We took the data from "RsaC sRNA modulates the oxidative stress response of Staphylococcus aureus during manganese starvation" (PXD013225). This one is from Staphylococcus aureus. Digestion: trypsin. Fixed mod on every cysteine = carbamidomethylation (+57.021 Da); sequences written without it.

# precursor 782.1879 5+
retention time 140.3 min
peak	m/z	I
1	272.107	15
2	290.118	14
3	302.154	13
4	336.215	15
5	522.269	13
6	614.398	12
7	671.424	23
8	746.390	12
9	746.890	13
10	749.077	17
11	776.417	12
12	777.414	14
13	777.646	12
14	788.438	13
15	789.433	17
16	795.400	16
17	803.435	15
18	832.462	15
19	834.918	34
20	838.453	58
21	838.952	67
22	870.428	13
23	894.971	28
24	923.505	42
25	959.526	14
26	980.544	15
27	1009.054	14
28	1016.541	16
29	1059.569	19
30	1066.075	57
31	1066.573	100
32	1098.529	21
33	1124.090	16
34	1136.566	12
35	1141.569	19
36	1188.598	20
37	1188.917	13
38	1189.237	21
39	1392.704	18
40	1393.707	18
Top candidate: VLMSALANAEHNYDMNTDELVVKEAYANEGPTLKR
Conf.: tentative, 60%
Alternative assignments: n/a
Measured neutral mass: 3905.903 Da
Fragment ions: 614.398 = y5 | 671.424 = y6 | 336.215 = y6++ | 788.438 = y14++ | 1016.541 = y18++ | 1124.090 = y20++ | 1098.529 = b30+++